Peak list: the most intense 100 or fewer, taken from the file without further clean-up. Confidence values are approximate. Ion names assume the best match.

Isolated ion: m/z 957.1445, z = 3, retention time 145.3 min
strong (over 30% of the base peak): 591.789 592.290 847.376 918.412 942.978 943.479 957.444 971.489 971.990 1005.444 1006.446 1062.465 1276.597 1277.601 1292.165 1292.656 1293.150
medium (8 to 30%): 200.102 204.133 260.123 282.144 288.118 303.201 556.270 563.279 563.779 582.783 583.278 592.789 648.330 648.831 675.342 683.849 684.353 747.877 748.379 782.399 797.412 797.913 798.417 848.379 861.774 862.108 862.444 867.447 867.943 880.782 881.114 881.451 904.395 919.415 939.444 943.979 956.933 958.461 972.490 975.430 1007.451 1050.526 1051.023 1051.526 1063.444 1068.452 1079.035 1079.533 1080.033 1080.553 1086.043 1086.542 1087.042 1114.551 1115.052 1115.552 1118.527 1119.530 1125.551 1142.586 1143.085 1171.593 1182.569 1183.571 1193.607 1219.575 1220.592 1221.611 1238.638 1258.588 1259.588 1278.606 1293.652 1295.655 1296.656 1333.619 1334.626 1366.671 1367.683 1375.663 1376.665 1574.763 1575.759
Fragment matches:
204.133  y2
303.201  y3
847.376  y8
918.412  y9
1005.444  y10
1118.527  y11
1219.575  y12
1276.597  y13
1375.663  y14
1574.763  y16
556.270  b10^2
1182.569  b11
591.789  b11^2
1295.655  b12
648.330  b12^2
683.849  b13^2
747.877  b14^2
797.412  b15^2
1258.588  y13-18
582.783  b11-18^2
583.278  b11-17^2
675.342  b13-17^2
867.447  b17-18^2
200.102  internal QA
592.290  b11^2 iso1
592.789  b11^2 iso2
648.831  b12^2 iso1
684.353  b13^2 iso1
748.379  b14^2 iso1
797.913  b15^2 iso1
798.417  b15^2 iso2
848.379  y8 iso1
867.943  b17-18^2 iso1
919.415  y9 iso1
1006.446  y10 iso1
1007.451  y10 iso2
1119.530  y11 iso1
1183.571  b11 iso1
1259.588  y13-18 iso1
1277.601  y13 iso1
1278.606  y13 iso2
1296.656  b12 iso1
1376.665  y14 iso1
1575.759  y16 iso1
Possible peptides:
- EQAK[Carbamidomethyl]PIADSNAIAQVGTISAGNDEEVGK (prob. 0.35)
- EQAKPIAD[Carbamidomethyl]SNAIAQVGTISAGNDEEVGK (prob. 0.10)
- none of these (prob. 0.55)
Too few site-determining ions to place the modification firmly.
Neutral mass: 2868.412 Da

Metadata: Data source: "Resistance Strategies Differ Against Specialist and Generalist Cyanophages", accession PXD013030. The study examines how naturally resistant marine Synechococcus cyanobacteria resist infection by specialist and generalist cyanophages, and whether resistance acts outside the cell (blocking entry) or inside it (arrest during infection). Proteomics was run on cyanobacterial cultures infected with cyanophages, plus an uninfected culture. Recorded for this sample: organism: Synechococcus; treatment: cyanophage infection. The proteins were cleaved with trypsin. Note that the data were acquired on Q Exactive with HCD fragmentation.